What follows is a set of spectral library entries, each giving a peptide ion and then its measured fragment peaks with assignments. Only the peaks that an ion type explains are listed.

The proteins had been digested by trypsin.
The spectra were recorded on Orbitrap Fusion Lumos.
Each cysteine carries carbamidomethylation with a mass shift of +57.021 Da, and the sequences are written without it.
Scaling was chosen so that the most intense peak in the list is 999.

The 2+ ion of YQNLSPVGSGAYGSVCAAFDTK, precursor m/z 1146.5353
129.10 54 y1-H2O
136.08 563 immonium Y
147.11 70 y1
169.13 156 internal PV-CO
197.13 75 internal PV
200.14 92 internal NL-CO
228.13 201 internal NL
232.07 51 internal CA
243.11 171 internal QN
248.16 316 y2
275.10 172 b2-NH3
292.13 999 b2
297.16 98 internal NLS-H2O
303.11 113 internal CAA
315.17 185 internal NLS
334.14 68 internal AFD
341.18 57 internal SPVG
356.19 74 internal QNL
363.19 126 y3
379.16 56 internal SGAY
389.14 105 b3-NH3
406.17 641 b3
469.24 125 internal PVGSGA
491.26 78 a4
510.26 226 y4
519.26 143 b4
581.29 249 y5
589.27 74 b5-NH3
606.29 111 b5
652.33 180 y6
795.33 68 y7-NH3
812.36 478 y7
911.42 170 y8
998.46 112 y9
1055.48 434 y10
1218.54 263 y11
1289.59 64 y12
1346.59 148 y13
1433.65 84 y14
1490.65 323 y15
1686.79 104 y17
Match probability: 0.99

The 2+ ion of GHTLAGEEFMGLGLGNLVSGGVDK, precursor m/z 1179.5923
110.07 199 immonium H
129.10 78 y1-H2O
147.11 85 y1
167.09 180 a2
195.09 910 b2
262.14 297 y2
278.12 419 b3-H2O
296.14 999 b3
391.21 295 b4-H2O
418.23 135 y4
462.25 138 b5-H2O
475.25 214 y5
480.26 212 b5
562.28 917 y6
648.31 123 b7-H2O
661.35 237 y7
795.36 143 b8
945.50 567 y10
1073.47 158 b10
1115.60 708 y12
1285.70 353 y14
Match probability: 0.99

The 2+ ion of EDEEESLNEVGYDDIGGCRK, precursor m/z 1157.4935
102.05 70 a1
217.08 58 a2
227.07 96 b2-H2O
241.08 165 internal EE-H2O
244.09 61 internal NE
245.08 154 b2
259.09 218 internal EE
346.12 47 a3
356.11 190 b3-H2O
370.12 68 internal EEE-H2O
374.12 199 b3
388.13 56 internal EEE
444.21 73 internal ESLN
475.17 39 a4
485.15 160 b4-H2O
503.16 121 b4
520.27 46 y4
560.26 58 y5-NH3
577.29 271 y5
614.19 55 b5-H2O
632.20 72 b5
673.35 36 y6-NH3
690.37 509 y6
701.23 109 b6-H2O
719.24 57 b6
805.40 339 y7
814.31 49 b7-H2O
903.40 46 y8-NH3
920.42 193 y8
1057.39 83 b9-H2O
1075.40 57 b9
1083.48 157 y9
1122.49 42 y10-H2O
1123.49 74 y10-NH3
1140.51 999 y10
1221.55 49 y11-H2O
1239.57 429 y11
1350.61 104 y12-H2O
1368.62 221 y12
1465.64 56 y13-NH3
1482.66 437 y13
1595.73 47 y14
1596.75 59 y14+i
1682.78 93 y15
Match probability: 0.99

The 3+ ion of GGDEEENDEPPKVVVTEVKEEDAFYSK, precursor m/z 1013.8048
102.05 76 immonium E
115.05 47 b2
120.08 86 immonium F
129.10 346 y1-H2O
130.09 74 y1-NH3
136.08 173 immonium Y
147.11 125 y1
216.13 72 y2-H2O
217.08 50 internal DE-CO
226.15 139 internal PK
230.08 359 b3
231.10 55 internal TE
234.14 284 y2
241.08 93 internal EE-H2O
245.08 185 internal DE
259.09 118 internal EE
323.21 436 internal PPK
330.17 50 internal VTE
331.12 89 a4
341.11 149 b4-H2O
356.11 53 internal DEE-H2O
359.12 171 b4
374.12 81 internal DEE
397.21 239 y3
422.28 87 internal PPKV
470.15 157 b5-H2O
488.16 105 b5
521.34 241 internal PPKVV
544.27 124 y4
599.20 69 b6-H2O
615.31 310 y5
617.20 62 b6
620.41 211 internal PPKVVV
730.34 123 y6
828.26 81 b8-H2O
846.27 65 b8
859.38 89 y7
970.42 64 y8-H2O
975.31 51 b9
988.42 375 y8
1024.05 65 y18-H2O(2+)
1116.51 203 y9
1215.60 112 y10
1344.63 89 y11
1445.68 217 y12
1544.76 111 y13
1643.79 57 y14
1968.04 123 y17
2065.08 999 y18
Match probability: 0.99